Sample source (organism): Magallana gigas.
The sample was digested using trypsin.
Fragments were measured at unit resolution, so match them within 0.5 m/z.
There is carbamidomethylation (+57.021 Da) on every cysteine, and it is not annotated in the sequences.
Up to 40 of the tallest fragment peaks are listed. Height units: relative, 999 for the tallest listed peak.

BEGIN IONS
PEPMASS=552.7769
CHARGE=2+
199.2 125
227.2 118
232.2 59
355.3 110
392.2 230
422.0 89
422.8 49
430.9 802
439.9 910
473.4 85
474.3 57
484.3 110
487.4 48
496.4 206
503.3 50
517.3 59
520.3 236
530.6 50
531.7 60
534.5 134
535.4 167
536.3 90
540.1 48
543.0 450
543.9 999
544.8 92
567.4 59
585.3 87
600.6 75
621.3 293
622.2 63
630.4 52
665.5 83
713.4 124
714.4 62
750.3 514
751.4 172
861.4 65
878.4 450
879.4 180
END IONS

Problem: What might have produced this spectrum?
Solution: LLQETQCGR
How sure: very strong, 99%
Alternative assignments: nothing close

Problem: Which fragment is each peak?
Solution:
a2	199.2
b2	227.2
y2	232.2
b3	355.3
y3	392.2
y7-H2O^2+	430.9
y7^2+	439.9
b4	484.3
y8-H2O^2+	487.4
y8^2+	496.4
y4-NH3	503.3
y4	520.3
parent-H2O^2+	543.9
b5-H2O	567.4
b5	585.3
y5	621.3
y5 M+1	622.2
b6	713.4
b6 M+1	714.4
y6	750.3
y6 M+1	751.4
y7-NH3	861.4
y7	878.4
y7 M+1	879.4